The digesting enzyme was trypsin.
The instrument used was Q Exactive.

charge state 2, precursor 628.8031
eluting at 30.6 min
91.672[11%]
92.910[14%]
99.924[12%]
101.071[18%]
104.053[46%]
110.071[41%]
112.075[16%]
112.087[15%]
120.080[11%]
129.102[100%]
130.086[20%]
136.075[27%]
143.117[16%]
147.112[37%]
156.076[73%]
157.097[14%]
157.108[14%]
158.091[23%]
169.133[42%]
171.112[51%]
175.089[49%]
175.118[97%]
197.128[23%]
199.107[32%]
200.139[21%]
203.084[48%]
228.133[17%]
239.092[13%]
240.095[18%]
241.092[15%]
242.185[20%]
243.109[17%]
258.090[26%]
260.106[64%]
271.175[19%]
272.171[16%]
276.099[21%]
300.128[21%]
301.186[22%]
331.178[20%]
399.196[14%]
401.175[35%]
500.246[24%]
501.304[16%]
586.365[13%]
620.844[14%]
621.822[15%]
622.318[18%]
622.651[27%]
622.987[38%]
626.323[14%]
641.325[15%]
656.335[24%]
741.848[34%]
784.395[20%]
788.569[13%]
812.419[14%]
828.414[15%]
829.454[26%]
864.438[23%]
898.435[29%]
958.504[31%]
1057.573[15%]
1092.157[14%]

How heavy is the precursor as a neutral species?
The neutral mass is 1255.592 Da, from (m/z − 1.00728) × 2.

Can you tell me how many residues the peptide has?
Residues: 14.

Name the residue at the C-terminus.
H, that is, histidine.

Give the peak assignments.
y1+ 156.08, y2+ 243.11, y3+ 300.13, y4+ 401.18, y5+ 500.25, y7+ 656.34, y8+ 784.40, y10+ 898.44, b2+ 203.08, b3+ 260.11, a2+ 175.09, int. AGV 228.13, Q immonium 101.07, M immonium 104.05, H immonium 110.07

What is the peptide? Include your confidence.
* MAGVGGQGVVTGSH	99%

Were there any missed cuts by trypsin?
No, none.